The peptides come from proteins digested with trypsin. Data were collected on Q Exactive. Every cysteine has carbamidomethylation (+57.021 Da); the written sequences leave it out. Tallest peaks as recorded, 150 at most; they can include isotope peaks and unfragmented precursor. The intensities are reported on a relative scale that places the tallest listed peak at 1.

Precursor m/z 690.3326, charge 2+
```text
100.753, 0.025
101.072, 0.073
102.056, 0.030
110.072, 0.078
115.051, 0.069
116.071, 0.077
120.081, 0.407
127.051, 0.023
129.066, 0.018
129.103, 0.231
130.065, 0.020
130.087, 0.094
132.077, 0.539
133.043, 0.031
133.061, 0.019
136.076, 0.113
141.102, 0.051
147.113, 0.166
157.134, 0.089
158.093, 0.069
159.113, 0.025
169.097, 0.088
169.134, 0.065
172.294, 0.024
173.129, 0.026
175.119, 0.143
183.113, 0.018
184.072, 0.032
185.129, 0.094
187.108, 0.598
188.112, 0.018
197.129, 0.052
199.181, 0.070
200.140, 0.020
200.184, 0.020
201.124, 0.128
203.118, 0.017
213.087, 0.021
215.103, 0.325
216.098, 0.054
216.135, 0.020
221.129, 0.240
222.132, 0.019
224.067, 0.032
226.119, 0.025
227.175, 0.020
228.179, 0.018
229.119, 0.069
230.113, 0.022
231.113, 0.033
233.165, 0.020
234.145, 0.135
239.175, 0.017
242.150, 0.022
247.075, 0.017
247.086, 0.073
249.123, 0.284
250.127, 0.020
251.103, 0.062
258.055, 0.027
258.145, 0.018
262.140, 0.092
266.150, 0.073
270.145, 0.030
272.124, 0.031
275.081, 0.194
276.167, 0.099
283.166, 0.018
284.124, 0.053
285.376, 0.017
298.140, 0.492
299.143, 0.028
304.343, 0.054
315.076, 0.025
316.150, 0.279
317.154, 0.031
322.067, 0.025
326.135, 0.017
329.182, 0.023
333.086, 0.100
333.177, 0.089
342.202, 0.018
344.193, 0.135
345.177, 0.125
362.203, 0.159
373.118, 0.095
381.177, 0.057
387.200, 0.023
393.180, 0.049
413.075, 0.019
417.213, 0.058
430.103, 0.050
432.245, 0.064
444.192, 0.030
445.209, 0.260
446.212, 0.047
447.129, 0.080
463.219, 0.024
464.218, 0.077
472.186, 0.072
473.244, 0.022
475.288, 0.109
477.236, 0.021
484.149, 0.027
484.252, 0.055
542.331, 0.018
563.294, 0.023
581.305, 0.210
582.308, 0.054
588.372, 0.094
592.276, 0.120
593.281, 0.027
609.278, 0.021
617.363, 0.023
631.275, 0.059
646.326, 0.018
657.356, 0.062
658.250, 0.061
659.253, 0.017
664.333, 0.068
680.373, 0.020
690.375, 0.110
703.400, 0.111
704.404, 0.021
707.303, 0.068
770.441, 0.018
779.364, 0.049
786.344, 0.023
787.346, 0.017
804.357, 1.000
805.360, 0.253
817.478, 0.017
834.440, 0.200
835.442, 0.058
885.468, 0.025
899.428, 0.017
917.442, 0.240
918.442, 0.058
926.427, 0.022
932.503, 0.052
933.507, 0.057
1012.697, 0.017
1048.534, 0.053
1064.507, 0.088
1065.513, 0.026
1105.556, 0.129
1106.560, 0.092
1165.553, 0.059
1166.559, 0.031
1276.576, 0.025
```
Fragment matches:
102.06: E immonium
120.08: F immonium
129.10: y1-H2O
130.09: y1-NH3
133.04: C(cam) immonium
147.11: y1
187.11: a2
188.11: a2 13C
215.10: b2
258.15: y2-H2O
298.14: b3-H2O
299.14: b3-H2O 13C
316.15: b3
317.15: b3 13C
333.18: y3
373.12: internal PDC
432.25: y4
445.21: b4-H2O
446.21: b4-H2O 13C
463.22: b4
472.19: internal PDCV
592.28: y5
593.28: y5 13C
658.25: internal PDCVGE
659.25: internal PDCVGE 13C
707.30: y6
786.34: y7-H2O
787.35: y7-H2O 13C
804.36: y7
805.36: y7 13C
899.43: y8-H2O
917.44: y8
918.44: y8 13C
1064.51: y9
1065.51: y9 13C
1165.55: y10
1166.56: y10 13C
Proposed sequence: DVTFLPDCVGEK - very high
PTMs: only the fixed ones
Calculated monoisotopic mass: 1378.6439 Da
Cleavages seen: 9 of 11
Probably mixed in: NCGDVMDLIQSK (2+), giving y2 234.15, b2 275.08, y3 362.20, b4 447.13, y4 475.29, y5 588.37, y6 703.40, y7 834.44, y8 933.51, y9 1048.53, y10 1105.56